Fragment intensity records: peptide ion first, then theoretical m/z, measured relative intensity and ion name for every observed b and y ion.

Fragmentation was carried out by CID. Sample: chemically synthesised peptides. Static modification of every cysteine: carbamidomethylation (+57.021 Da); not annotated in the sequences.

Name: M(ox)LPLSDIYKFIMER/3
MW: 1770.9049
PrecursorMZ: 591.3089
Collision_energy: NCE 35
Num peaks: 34
175.12 1 y1
218.10 1 y3++
261.13 6 b2
274.65 1 y4++
304.16 1 y2
348.18 1 y5++
358.18 1 b3
412.23 1 y6++
435.20 1 y3
471.26 1 b4
493.76 1 y7++
539.29 1 b9++
548.29 1 y4
550.30 1 y8++
558.30 1 b5
607.82 1 y9++
612.82 1 b10++
651.33 1 y10++
669.36 1 b11++
673.32 1 b6
695.35 1 y5
707.87 2 y11++
756.40 100 y12++
786.41 1 b7
799.40 1 b13++
812.94 1 y13++
823.45 1 y6
949.47 1 b8
986.51 1 y7
1077.56 1 b9
1099.60 1 y8
1224.63 1 b10
1301.66 1 y10
1337.72 1 b11

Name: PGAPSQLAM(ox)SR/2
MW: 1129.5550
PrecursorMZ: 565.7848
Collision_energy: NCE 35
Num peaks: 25
155.08 1 b2
175.12 2 y1
226.12 32 b3
262.15 6 y2
297.16 1 y5++
323.17 3 b4
361.19 1 y6++
404.70 1 y7++
409.19 8 y3
410.20 4 b5
453.23 55 y8++
480.22 25 y4
488.75 31 y9++
517.26 3 y10++
538.26 8 b6
593.31 20 y5
651.35 9 b7
721.37 10 y6
722.38 8 b8
808.40 14 y7
869.42 7 b9
905.45 100 y8
956.45 2 b10
976.49 8 y9
1033.51 10 y10

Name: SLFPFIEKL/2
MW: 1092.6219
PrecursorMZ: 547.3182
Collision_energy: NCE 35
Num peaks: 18
201.12 21 b2
260.20 10 y2
325.20 1 y5++
348.19 28 b3
373.73 4 y6++
389.24 4 y3
445.24 1 b4
447.26 73 y7++
481.77 4 b8++
502.32 3 y4
503.80 1 y8++
592.31 1 b5
649.39 2 y5
705.40 6 b6
746.44 100 y6
834.44 14 b7
893.51 66 y7
962.53 4 b8

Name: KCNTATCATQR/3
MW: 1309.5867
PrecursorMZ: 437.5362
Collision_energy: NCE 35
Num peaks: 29
145.07 1 b2++
152.09 1 y2++
175.12 6 y1
202.09 1 b3++
238.13 3 y4++
288.13 8 b5++
289.13 7 b2
303.18 6 y2
318.15 16 y5++
338.66 24 b6++
368.67 29 y6++
403.18 4 b3
404.19 28 y7++
404.23 28 y3
418.67 100 b7++
454.19 13 b8++
454.72 16 y8++
475.26 22 y4
504.22 6 b4
504.72 6 b9++
568.74 4 b10++
575.26 24 b5
591.75 4 y10++
635.29 18 y5
676.31 10 b6
736.34 14 y6
836.34 2 b7
907.38 1 b8
908.43 1 y8

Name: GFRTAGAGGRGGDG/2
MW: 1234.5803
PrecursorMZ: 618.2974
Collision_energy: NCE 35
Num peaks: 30
191.07 1 y2
205.10 1 b2
248.09 1 y3
288.13 1 y7++
305.11 1 y4
352.16 1 y9++
359.69 1 b8++
361.20 3 b3
388.20 1 b9++
438.20 1 y11++
461.21 1 y5
462.25 1 b4
466.25 6 b10++
494.76 1 b11++
516.25 2 y12++
518.23 1 y6
523.27 1 b12++
533.28 4 b5
575.25 3 y7
580.78 100 b13++
589.79 7 y13++
646.29 1 y8
661.34 3 b7
703.31 5 y9
718.36 1 b8
774.35 4 y10
775.38 3 b9
875.40 8 y11
931.49 1 b10
1045.53 1 b12

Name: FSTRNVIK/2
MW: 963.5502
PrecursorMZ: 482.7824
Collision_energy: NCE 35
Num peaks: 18
147.11 12 y1
235.11 2 b2
237.16 1 y4++
260.20 9 y2
315.21 1 y5++
336.16 1 b3
353.19 9 b6++
359.27 2 y3
365.73 4 y6++
409.25 10 y7++
409.73 10 b7++
492.26 3 b4
606.30 4 b5
629.41 1 y5
705.37 52 b6
730.46 7 y6
817.49 6 y7
818.45 100 b7

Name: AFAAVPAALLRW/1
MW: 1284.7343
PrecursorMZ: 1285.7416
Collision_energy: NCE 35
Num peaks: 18
361.19 2 b4
361.20 2 y2
460.26 3 b5
474.28 4 y3
557.31 2 b6
587.37 6 y4
628.35 3 b7
658.40 7 y5
699.38 7 b8
729.44 2 y6
812.47 10 b9
826.49 41 y7
925.55 22 b10
925.56 22 y8
996.60 12 y9
1067.64 14 y10
1081.65 100 b11
1214.70 4 y11

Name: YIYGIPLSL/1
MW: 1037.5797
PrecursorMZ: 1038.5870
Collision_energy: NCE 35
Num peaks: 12
332.22 1 y3
429.27 100 y4
440.22 1 b3
497.24 18 b4
542.35 2 y5
599.38 3 y6
610.32 48 b5
707.38 10 b6
762.44 16 y7
820.46 19 b7
875.52 1 y8
907.49 27 b8

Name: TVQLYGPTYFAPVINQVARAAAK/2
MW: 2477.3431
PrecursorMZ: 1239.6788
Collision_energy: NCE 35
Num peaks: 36
442.27 8 b4
516.33 4 y5
587.36 26 y6
605.33 2 b5
619.37 3 y12++
662.35 4 b6
686.43 16 y7
728.43 5 y14++
759.40 6 b7
809.96 9 y15++
814.49 16 y8
860.45 18 b8
860.48 18 y16++
909.01 14 y17++
928.53 49 y9
937.52 56 y18++
1019.05 78 y19++
1023.51 25 b9
1041.62 30 y10
1075.59 80 y20++
1095.59 38 b20++
1131.11 72 b21++
1139.62 45 y21++
1140.68 9 y11
1166.63 16 b22++
1170.58 30 b10
1308.77 96 y13
1338.67 3 b12
1437.74 7 b13
1455.84 85 y14
1550.83 32 b14
1618.91 37 y15
1664.87 4 b15
1719.95 8 y16
1817.01 79 y17
1874.03 100 y18